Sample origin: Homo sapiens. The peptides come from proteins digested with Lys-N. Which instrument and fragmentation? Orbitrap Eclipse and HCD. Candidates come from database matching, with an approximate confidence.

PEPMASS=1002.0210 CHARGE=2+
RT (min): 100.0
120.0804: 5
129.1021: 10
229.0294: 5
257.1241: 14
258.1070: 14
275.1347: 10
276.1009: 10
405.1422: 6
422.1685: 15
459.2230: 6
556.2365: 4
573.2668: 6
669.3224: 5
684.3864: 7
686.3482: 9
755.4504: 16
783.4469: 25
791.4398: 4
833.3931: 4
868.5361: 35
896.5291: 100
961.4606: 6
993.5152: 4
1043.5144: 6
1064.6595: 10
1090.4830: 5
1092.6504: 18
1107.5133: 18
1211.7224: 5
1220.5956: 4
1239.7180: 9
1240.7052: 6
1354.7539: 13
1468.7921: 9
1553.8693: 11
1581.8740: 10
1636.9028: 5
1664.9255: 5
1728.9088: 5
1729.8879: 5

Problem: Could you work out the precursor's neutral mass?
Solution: The calculation (m/z − 1.00728) × 2 returns 2002.027 Da.

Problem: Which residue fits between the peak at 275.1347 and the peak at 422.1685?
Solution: The match is methionine (M) with oxidation: gap 147.0338, residue mass 147.0354.

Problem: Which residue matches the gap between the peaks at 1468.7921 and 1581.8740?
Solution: The observed gap, 113.0819, agrees with the residue mass of leucine or isoleucine (L/I), 113.0841.

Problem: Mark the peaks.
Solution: 275.1347 = y2+ | 422.1685 = y3+ | 1107.5133 = y9+ | 1220.5956 = y10+ | 783.4469 = b7+ | 896.5291 = b8+ | 1092.6504 = b10+ | 1239.7180 = b11+ | 1354.7539 = b12+ | 1468.7921 = b13+ | 1581.8740 = b14+ | 791.4398 = b14++ | 1728.9088 = b15+ | 257.1241 = y2-H2O+ | 258.1070 = y2-NH3+ | 405.1422 = y3-NH3+ | 1043.5144 = y9-CH4SO+ | 1090.4830 = y9-NH3+ | 755.4504 = a7+ | 868.5361 = a8+ | 1064.6595 = a10+ | 1211.7224 = a11+ | 1553.8693 = a14+ | 993.5152 = p-NH3++ | 276.1009 = internal M[Oxidation]Q | 459.2230 = internal PVFD | 573.2668 = internal PVFDN | 686.3482 = internal PVFDNL | 120.0804 = immonium F

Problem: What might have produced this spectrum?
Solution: RISVNNVLPVFDNLM[Oxidation]QQ (high)

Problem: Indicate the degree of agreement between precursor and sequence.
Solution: Error -1.6 ppm vs. calculated m/z 1002.0226.